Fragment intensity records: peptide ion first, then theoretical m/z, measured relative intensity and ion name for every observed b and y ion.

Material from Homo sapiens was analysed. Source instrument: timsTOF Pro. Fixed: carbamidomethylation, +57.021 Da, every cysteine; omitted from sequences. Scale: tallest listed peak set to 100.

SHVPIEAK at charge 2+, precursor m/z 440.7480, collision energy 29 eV
225.0982 54 b2
347.1925 94 y3
534.3035 58 b5
557.3293 93 y5
656.3978 92 y6
663.3461 100 b6

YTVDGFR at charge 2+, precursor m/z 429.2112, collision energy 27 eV
379.2088 64 y3
479.2137 32 b4
494.2358 51 y4
593.3042 79 y5
694.3519 100 y6

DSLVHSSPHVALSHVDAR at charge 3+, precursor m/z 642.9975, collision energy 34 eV
246.1561 71 y2
415.2187 53 b4
460.2514 38 y4
480.7303 54 b9(2+)
530.2645 51 b10(2+)
552.2776 42 b5
552.7991 53 y10(2+)
565.7831 97 b11(2+)
597.3104 54 y5
601.3254 46 y11(2+)
622.3251 42 b12(2+)
639.3097 31 b6
644.8415 47 y12(2+)
684.3423 100 y6
688.3575 29 y13(2+)
726.3417 36 b7
734.3706 20 b14(2+)
756.8870 75 y14(2+)
797.4265 40 y7
806.4211 37 y15(2+)
823.3945 40 b8
841.4183 66 b16(2+)
868.4636 64 y8
960.4534 15 b9
967.5320 40 y9
1059.5217 36 b10
1104.5908 12 y10
1130.5588 23 b11
1201.6437 27 y11
1288.6757 26 y12
1375.7076 23 y13

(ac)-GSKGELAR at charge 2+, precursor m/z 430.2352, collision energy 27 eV
246.1561 100 y2
359.2401 61 y3
372.1878 26 b4
488.2827 93 y4
545.3042 73 y5
614.3144 77 b6
673.3992 87 y6

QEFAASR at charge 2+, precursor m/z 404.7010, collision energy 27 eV
258.1085 47 b2
333.1881 4 y3
404.2252 87 y4
551.2936 100 y5
634.2831 14 b6
680.3362 40 y6

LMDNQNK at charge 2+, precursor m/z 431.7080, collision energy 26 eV
261.1557 27 y2
389.2143 38 y3
503.2572 73 y4
602.2603 47 b5
618.2842 90 y5
749.3246 100 y6

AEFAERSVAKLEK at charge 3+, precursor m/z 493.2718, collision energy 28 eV
201.0870 41 b2
276.1554 68 y2
348.1554 100 b3
389.2395 54 y3
517.3344 44 y4
565.8300 59 y10(2+)
588.3715 31 y5
639.3643 71 y11(2+)
687.4399 37 y6
703.8856 61 y12(2+)
704.3362 38 b6
774.4720 27 y7
791.3682 23 b7
890.4366 67 b8
1130.6528 40 y10

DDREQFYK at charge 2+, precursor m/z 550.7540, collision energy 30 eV
387.1623 53 b3
457.2445 90 y3
516.2049 62 b4
585.3031 100 y4
644.2634 77 b5
791.3318 100 b6
954.3952 85 b7